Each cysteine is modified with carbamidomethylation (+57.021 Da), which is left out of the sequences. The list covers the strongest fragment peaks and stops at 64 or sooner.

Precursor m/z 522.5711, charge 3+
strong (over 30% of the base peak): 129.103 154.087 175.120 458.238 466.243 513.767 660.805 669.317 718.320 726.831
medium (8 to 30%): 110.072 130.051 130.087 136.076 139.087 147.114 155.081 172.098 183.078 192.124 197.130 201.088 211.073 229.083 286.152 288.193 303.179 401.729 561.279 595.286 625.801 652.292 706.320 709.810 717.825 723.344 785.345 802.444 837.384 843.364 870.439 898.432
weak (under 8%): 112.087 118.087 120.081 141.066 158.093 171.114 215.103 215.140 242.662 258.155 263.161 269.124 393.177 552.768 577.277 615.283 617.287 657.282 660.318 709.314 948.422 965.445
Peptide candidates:
  [+42.0106]-ADSERQNQEYQR (85%)
Modifications: acetylation on the N-terminus | Molecular formula: C62H96N22O26 | Calculated monoisotopic mass: 1564.6866 Da | Mass error: +3.1 ppm | Share of listed intensity explained: 51% | Cleavages seen: 11 of 11 | Taxon: Homo sapiens | Residues whose order the peaks leave open: none
Matched peaks: 175.120 is y1; 303.179 is y2; 466.243 is y3; 595.286 is y4; 723.344 is y5; 837.384 is y6; 965.445 is y7; 561.279 is y8^2+; 625.801 is y9^2+; 669.317 is y10^2+; 726.831 is y11^2+; 229.083 is b2; 843.364 is b7; 158.093 is y1-17; 286.152 is y2-17; 577.277 is y4-18; 706.320 is y5-17; 948.422 is y7-17; 552.768 is y8-17^2+; 617.287 is y9-17^2+; 660.318 is y10-18^2+; 660.805 is y10-17^2+; 717.825 is y11-18^2+; 718.320 is y11-17^2+; 211.073 is b2-18; 201.088 is a2; 112.087 is imm. R-17; 136.076 is imm. Y

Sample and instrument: The material is from Homo sapiens. Conditions of this sample: material: integrin adhesion complexes from keratinocytes; time: 72 h culture; extract: DTBP-crosslinked integrin adhesion complex isolation, in-gel trypsin digestion. Enzyme used for proteolysis: trypsin. MS used: Q Exactive HF.